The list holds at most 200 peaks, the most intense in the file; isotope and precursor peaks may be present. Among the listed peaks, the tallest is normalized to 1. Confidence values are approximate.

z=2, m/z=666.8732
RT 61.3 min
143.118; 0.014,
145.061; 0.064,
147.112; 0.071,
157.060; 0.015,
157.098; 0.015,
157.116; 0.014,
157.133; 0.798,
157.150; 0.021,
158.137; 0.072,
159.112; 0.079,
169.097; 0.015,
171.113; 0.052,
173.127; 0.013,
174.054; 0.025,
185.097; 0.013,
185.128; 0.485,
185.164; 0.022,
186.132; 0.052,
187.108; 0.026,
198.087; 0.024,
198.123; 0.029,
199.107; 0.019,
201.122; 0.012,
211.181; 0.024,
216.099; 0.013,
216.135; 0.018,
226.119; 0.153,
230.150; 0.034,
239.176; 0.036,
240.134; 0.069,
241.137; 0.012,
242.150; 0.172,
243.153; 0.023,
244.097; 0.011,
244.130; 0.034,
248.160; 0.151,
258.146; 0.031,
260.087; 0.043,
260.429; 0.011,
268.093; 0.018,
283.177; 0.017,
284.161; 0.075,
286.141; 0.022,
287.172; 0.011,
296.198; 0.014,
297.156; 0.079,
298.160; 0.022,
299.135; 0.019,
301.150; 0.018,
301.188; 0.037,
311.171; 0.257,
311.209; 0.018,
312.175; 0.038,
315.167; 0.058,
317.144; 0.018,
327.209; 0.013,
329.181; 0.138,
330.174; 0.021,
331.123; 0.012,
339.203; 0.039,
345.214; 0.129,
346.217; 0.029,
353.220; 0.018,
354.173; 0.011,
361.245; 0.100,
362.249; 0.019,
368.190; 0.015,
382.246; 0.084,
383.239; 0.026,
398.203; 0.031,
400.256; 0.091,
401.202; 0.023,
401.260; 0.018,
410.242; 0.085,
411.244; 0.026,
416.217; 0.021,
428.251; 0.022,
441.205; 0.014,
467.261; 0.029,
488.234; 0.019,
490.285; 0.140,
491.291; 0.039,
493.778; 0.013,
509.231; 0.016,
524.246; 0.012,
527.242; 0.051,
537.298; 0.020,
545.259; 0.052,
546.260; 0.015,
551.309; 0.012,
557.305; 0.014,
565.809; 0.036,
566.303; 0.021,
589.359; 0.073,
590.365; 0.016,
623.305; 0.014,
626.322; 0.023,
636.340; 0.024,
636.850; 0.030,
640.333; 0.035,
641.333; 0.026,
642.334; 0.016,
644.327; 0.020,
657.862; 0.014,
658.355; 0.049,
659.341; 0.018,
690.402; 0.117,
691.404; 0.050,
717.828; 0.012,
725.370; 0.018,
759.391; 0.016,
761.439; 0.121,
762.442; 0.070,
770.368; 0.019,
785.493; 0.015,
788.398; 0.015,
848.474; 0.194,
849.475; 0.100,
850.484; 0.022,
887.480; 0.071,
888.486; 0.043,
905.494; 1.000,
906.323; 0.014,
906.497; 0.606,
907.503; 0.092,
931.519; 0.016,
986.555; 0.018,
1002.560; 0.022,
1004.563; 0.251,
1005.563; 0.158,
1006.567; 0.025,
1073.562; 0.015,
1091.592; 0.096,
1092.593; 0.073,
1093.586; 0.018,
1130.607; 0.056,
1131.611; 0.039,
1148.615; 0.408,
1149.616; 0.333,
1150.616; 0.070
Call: ALGSVGSATVEITK
How sure: 99%
Other possibilities: none
PTMs: none
Elemental formula: C57H101N15O21
Theoretical neutral mass: 1331.7296 Da
From protein: FABP5 (RvY_15380, A0A1D1VUR4)
Position in protein: 93-106
Taxon: Ramazzottius varieornatus
Neutral mass: 1331.732 Da
Order not shown by the fragments: A1-L2
Identified fragments: 905.49 (y9); 157.13 (a2); 906.50 (y9 iso1); 185.13 (b2); 1148.62 (y12); 1149.62 (y12 iso1); 311.17 (b4-H2O); 1004.56 (y10); 848.47 (y8); 242.15 (b3); 1005.56 (y10 iso1); 226.12 (internal GSV-H2O); 248.16 (y2); 490.29 (y4); 329.18 (b4); 761.44 (y7); 690.40 (y6); 849.48 (y8 iso1); 361.25 (y3); 1091.59 (y11); 907.50 (y9 iso2); 400.26 (a5); 410.24 (b5-H2O); 159.11 (internal SV-CO); 1092.59 (y11 iso1); 589.36 (y5); 158.14 (a2 iso1); 887.48 (y9-H2O); 147.11 (y1); 762.44 (y7 iso1); 1150.62 (y12 iso2); 240.13 (internal LGS-H2O); 145.06 (internal GS); 315.17 (internal VGSA); 1130.61 (y12-H2O); 171.11 (internal LG); 186.13 (b2 iso1); 691.40 (y6 iso1); 658.36 (p-NH3 2+); 888.49 (y9-H2O iso1); 491.29 (y4 iso1); 1131.61 (y12-H2O iso1); 312.18 (b4-H2O iso1); 301.19 (a4); 565.81 (y12-H2O 2+); 230.15 (y2-H2O); 244.13 (internal GSV); 258.15 (internal LGS); 467.26 (b6-H2O); 411.24 (b5-H2O iso1); 187.11 (internal SV); 1006.57 (y10 iso2); 198.09 (internal GSA-H2O); 401.20 (internal ATVE); 243.15 (b3 iso1); 428.25 (b5); 850.48 (y8 iso2); 566.30 (y12-NH3 2+); 537.30 (y11-H2O 2+); 362.25 (y3 iso1); 301.15 (internal GSVG); 401.26 (a5 iso1); 986.56 (y10-H2O); 317.14 (internal GSAT); 590.37 (y5 iso1); 157.10 (internal VG); 169.10 (internal SV-H2O); 657.86 (p-H2O 2+); 143.12 (internal LG-CO); 173.13 (internal TV-CO); 493.78 (y10-H2O 2+); 216.10 (internal GSA); 241.14 (internal LGS-H2O iso1); 201.12 (internal TV)

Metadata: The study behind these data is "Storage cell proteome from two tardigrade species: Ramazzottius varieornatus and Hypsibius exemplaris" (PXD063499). The study covers Ramazzottius varieornatus and Hypsibius exemplaris. Recorded for this sample: material: storage cells; treatment: starved 48 h. Enzyme: trypsin. Instrument = Orbitrap Exploris 480; fragmentation = HCD.